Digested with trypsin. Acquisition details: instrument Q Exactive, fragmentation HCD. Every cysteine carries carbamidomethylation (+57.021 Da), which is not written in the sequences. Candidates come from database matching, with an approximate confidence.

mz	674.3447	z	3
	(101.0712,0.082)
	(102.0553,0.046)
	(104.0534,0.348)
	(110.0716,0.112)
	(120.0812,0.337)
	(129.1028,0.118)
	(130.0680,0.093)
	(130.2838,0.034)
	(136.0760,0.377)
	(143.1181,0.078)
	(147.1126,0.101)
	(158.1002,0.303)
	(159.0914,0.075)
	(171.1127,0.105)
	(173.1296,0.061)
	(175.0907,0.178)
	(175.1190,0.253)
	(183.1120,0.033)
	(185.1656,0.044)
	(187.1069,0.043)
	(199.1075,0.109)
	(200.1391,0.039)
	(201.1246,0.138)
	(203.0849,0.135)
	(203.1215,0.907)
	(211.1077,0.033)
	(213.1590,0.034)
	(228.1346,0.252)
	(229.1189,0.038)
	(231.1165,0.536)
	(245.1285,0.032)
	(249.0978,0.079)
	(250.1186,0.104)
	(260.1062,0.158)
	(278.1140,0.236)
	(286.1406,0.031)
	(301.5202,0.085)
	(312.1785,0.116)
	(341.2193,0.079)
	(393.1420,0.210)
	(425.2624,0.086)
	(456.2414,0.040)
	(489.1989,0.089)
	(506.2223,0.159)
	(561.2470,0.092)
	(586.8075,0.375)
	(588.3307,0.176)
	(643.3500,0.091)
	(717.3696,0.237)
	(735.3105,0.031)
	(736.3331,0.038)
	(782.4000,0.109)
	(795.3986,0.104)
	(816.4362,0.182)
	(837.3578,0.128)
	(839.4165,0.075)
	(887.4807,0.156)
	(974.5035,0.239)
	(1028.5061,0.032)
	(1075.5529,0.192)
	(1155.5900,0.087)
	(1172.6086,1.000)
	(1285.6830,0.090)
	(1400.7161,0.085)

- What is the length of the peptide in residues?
  Its length is 17 residues.

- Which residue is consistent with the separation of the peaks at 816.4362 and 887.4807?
  The gap comes to 71.0445. The residue that fits is alanine (A), residue mass 71.0371.

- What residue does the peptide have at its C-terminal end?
  The residue is arginine (R).

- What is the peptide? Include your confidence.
  MVINYDLPTSAVEYIHR
Posterior probability: 99%

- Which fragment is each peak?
  y10 at 1172.6086 | a2 at 203.1215 | b2 at 231.1165 | imm Y at 136.0760 | y10^2+ at 586.8075 | imm M at 104.0534 | y1 at 175.1190 | internal-IN at 228.1346 | y8 at 974.5035 | y5 at 717.3696 | internal-NY at 278.1140 | internal-NYD at 393.1420 | y9 at 1075.5529 | y6 at 816.4362 | y4 at 588.3307 | internal-INYD at 506.2223 | y7 at 887.4807 | internal-DL-28 at 201.1246 | y2 at 312.1785 | imm H at 110.0716 | internal-PT at 199.1075 | y13^2+ at 782.4000 | internal-AV at 171.1127 | internal-NY-28 at 250.1186 | y11^2+ at 643.3500 | y11 at 1285.6830 | y10-17 at 1155.5900 | y3 at 425.2624 | y12 at 1400.7161 | internal-AV-28 at 143.1181 | y14^2+ at 839.4165 | imm E at 102.0553 | internal-VI-28 at 185.1656 | internal-IN-28 at 200.1391 | internal-DL at 229.1189 | b6 at 736.3331 | internal-VI at 213.1590 | internal-PTS at 286.1406

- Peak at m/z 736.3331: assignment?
  m/z 736.3331: b6, the first 6 residues (MVINYD), charge 1+.

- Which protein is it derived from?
  Probable ATP-dependent RNA helicase DDX52 (DDX52, Q5F3Y6, Gallus gallus), residues 477 to 493.